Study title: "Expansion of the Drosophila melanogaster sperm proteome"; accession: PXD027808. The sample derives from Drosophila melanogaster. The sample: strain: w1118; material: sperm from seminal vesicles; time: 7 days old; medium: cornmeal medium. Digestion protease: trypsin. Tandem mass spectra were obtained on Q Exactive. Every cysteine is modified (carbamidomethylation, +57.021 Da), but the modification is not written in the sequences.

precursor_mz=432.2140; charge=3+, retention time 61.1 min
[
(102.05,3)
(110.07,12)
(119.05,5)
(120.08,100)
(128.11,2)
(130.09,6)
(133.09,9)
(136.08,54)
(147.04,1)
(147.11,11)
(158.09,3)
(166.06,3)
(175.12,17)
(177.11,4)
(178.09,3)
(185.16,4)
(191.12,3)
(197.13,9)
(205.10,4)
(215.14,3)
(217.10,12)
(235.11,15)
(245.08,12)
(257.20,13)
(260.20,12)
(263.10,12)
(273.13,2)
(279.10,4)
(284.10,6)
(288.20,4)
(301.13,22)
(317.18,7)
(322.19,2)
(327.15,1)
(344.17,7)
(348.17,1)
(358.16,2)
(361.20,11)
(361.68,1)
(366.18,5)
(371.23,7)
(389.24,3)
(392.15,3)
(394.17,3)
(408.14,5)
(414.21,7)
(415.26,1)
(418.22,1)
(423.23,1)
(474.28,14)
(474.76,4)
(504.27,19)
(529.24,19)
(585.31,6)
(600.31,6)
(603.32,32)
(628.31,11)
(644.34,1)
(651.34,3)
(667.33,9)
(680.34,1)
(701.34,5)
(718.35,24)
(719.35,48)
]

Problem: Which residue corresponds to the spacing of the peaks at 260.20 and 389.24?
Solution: The peaks are 129.04 apart, matching glutamate (E) with residue mass 129.04.

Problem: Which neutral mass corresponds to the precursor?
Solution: A neutral mass of 1293.620 Da follows from (m/z − 1.00728) × 3.

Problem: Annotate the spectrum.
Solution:
102.05	imm E
110.07	imm H
130.09	y1-NH3
136.08	imm Y
147.11	y1
260.20	y2
273.13	a2
301.13	b2
358.16	internal-DEL
366.18	internal-HLD
371.23	y3-H2O
389.24	y3
408.14	internal-YDE
414.21	b3
504.27	y4
529.24	b4
600.31	a5
628.31	b5
667.33	y5

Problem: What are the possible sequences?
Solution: YHLDVYDELK
Certainty: 99%

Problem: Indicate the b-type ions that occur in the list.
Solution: b2, b3, b4 and b5.